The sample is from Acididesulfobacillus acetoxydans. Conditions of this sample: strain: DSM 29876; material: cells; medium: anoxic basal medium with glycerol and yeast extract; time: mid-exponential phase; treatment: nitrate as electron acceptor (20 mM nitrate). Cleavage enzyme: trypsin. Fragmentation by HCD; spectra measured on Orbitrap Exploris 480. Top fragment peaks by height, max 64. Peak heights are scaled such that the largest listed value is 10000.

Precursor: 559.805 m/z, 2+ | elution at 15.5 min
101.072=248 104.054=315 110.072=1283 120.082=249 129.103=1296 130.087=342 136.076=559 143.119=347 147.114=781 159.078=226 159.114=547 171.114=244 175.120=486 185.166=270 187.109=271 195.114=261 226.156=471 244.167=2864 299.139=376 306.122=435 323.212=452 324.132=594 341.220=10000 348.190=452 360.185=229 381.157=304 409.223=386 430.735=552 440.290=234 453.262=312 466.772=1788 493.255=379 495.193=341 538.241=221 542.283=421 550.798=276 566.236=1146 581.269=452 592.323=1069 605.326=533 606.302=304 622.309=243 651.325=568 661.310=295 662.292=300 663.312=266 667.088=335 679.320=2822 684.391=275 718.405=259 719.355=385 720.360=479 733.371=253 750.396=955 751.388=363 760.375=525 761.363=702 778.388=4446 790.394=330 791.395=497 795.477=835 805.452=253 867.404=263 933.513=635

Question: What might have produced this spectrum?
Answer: GEHGNALVPPK
ID confidence: confident
Other candidates: none found

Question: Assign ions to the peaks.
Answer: y1 (147.114), y2 (244.167), y3 (341.220), y4 (440.290), y8 (795.477), y9^2 (466.772), b3 (324.132), b4 (381.157), b5 (495.193), b6 (566.236), b7 (679.320), b8 (778.388), y1-H2O (129.103), y1-NH3 (130.087), y2-H2O (226.156), y3-H2O (323.212), b3-H2O (306.122), b7-H2O (661.310), b7-NH3 (662.292), b8-H2O (760.375), b8-NH3 (761.363), a2 (159.078), a6 (538.241), a7 (651.325), a8 (750.396), prec-H2O^2 (550.798), int PP (195.114), imm. H (110.072)

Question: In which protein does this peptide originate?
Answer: Methylthioribose-1-phosphate isomerase (mtnA, A0A8S0X6P2), residues 138 to 148.

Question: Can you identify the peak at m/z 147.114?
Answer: m/z 147.114 corresponds to y1, i.e. the last residue (K), charge 1+.

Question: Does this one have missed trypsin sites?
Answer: There are none.

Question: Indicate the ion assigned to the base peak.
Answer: The ion y3 gives the peak at m/z 341.220; it corresponds to the last 3 residues (PPK), charge 1+.